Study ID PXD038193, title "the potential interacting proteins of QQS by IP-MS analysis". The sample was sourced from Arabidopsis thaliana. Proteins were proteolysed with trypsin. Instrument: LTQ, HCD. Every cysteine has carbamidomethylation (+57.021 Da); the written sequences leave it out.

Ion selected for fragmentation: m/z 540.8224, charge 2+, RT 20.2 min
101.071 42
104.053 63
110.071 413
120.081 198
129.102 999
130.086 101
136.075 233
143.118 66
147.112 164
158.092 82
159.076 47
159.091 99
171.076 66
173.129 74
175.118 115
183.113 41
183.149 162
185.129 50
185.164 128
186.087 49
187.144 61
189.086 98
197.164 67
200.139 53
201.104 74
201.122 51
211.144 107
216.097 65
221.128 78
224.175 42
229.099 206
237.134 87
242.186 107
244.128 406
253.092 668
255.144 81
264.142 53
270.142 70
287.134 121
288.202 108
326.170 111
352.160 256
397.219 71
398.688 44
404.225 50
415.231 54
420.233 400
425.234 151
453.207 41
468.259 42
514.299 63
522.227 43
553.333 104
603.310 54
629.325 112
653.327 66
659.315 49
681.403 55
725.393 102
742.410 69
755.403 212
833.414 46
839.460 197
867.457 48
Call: KLPLDVKPGN
P(correct): 0.99
Close rivals: -
Chemical formula: C49H85N13O14 | Calculated monoisotopic mass: 1079.6339 Da | Explained intensity: 16% | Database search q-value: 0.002 | Protein: Pyruvate kinase (MAH20.13, Q9FNN1) | Species: Arabidopsis thaliana | Residues whose order the peaks leave open: K1-L2, P8-N10
Annotation: b2-H2O 224.175; b2 242.186; y3 287.134; y4-H2O 397.219; y4 415.231; y8++ 420.233; y9-NH3++ 468.259; y5 514.299; y6 629.325; y7 742.410; y8 839.460